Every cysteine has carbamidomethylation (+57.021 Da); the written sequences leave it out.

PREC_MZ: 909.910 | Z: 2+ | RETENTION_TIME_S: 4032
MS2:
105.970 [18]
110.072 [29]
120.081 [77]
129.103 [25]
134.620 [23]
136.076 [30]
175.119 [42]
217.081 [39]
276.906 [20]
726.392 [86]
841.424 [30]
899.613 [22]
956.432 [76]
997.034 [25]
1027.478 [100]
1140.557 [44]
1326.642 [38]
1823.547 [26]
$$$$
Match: SEFEGELADDLAGFYR
Posterior probability: 99%
PTMs: none
Intensity explained: 75%
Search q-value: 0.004
From protein: Aminopeptidase N (ANPEP, P15144)
Precursor neutral mass: 1817.805 Da
Order not fixed by the main ion series: S1-E2, F3-E4, G5-E6, L11-Y15
Matched peaks: imm F (120.081), imm Y (136.076), y1 (175.119), b2 (217.081), y6 (726.392), y7 (841.424), y8 (956.432), y9 (1027.478), y10 (1140.557), y12 (1326.642)

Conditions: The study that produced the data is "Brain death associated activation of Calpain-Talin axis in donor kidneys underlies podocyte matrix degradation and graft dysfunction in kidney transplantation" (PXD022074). The sample is from Homo sapiens. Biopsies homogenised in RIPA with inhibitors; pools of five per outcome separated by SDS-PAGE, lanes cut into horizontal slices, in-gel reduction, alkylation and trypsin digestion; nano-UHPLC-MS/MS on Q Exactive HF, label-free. Conditions of this sample: run type: fraction series; material: kidney cortex biopsy, pooled; fraction: gel slice 06. Proteolytic enzyme: trypsin. Acquisition instrument: Q Exactive HF.